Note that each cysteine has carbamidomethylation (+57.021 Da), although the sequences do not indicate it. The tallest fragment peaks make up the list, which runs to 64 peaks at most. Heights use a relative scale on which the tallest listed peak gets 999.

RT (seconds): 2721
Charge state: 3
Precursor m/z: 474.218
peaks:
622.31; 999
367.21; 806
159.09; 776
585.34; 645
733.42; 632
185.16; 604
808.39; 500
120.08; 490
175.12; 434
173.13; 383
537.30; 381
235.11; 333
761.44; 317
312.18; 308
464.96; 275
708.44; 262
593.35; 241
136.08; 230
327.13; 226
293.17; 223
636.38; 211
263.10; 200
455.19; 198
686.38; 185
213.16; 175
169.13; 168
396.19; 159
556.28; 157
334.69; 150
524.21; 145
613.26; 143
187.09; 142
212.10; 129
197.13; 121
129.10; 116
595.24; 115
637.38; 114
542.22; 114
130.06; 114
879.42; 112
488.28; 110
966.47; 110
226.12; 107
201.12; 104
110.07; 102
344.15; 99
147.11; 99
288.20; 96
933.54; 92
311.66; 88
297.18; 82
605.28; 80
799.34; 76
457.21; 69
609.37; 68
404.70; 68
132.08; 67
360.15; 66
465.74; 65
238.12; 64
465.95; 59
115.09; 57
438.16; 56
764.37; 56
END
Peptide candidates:
1) PNDQSAWFYHR, probability 0.99
Modifications: none; Theoretical neutral mass: 1419.6320 Da; Bond coverage: 9 of 10; Source protein: Geranylgeranyl transferase type-2 subunit alpha (RABGGTA, Q92696); Organism: Homo sapiens; Observed mass: 1419.632 Da; Order taken from the database: P1-N2
Identified fragments:
- 110.07: Imm-H
- 120.08: Imm-F
- 136.08: Imm-Y
- 159.09: Imm-W
- 175.12: y1
- 212.10: b2
- 238.12: y3 2+
- 311.66: y4 2+
- 312.18: y2
- 327.13: b3
- 396.19: y5-NH3 2+
- 404.70: y5 2+
- 438.16: b4-NH3
- 455.19: b4
- 524.21: b5-H2O
- 542.22: b5
- 595.24: b6-H2O
- 605.28: y9 2+
- 613.26: b6
- 622.31: y4
- 799.34: b7
- 808.39: y5
- 879.42: y6
- 966.47: y7

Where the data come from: organism=Homo sapiens. Fragmented by HCD.